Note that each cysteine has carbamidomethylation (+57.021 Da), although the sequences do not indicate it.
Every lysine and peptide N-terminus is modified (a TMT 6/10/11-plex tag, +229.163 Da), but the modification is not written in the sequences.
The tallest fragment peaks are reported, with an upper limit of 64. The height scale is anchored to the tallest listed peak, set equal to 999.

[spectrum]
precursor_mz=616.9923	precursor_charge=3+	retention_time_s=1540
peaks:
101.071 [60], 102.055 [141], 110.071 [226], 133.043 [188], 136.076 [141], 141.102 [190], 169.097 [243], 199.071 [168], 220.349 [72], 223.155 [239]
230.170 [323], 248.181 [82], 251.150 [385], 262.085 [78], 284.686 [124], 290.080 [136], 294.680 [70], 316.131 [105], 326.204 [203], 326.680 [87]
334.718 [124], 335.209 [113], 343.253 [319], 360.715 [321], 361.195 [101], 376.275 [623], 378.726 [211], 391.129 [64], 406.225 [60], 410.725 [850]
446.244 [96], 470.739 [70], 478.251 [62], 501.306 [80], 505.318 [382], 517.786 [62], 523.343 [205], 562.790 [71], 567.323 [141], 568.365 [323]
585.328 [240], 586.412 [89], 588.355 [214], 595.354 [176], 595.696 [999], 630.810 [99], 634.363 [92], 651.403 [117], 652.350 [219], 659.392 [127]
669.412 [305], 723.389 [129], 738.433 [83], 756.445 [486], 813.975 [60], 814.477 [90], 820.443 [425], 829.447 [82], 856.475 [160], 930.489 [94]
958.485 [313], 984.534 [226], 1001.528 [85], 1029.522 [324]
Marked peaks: {"y1 +K": 376.275, "y2 +E": 505.318, "y3 +M[Oxidation]": 652.350, "y3 2+": 326.680, "y4 +A": 723.389, "y5 +P": 820.443, "y5 2+": 410.725, "y6 2+ +A": 446.244, "b1 +L": 343.253, "b3 +PQ": 568.365, "b4 +T": 669.412, "b5 +C": 829.447, "b6 +E": 958.485, "b7 +A": 1029.522, "y3-CH4SO": 588.355, "y3-CH4SO 2+": 294.680, "y4-CH4SO": 659.392, "y5-CH4SO": 756.445, "y5-CH4SO 2+": 378.726, "b4-H2O": 651.403, "a6": 930.489, "a7": 1001.528, "int(PAM[Oxidation])": 316.131, "int(TCE)": 391.129, "imm. Q": 101.071, "imm. E": 102.055, "imm. C(cam)": 133.043, "whole tag": 230.170}
Rank 1: LPQTCEAPAM[Oxidation]EK (0.99)
Mods: oxidation on M10
Elemental formula: C73[13C]8H135N17[15N]2O25S2
Calculated monoisotopic mass: 1847.9527 Da
Mass error: +1.3 ppm
Share of listed intensity explained: 53%
Bonds covered: 10 of 11
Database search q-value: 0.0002
Observed mass: 1847.955 Da
Order taken from the database: P2-Q3

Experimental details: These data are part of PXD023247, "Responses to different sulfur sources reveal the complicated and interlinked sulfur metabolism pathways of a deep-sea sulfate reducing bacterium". The sample under study is from Oceanidesulfovibrio marinus. Enzyme used for proteolysis: trypsin. For these measurements the instrument was Q Exactive Plus and fragmentation was done by HCD.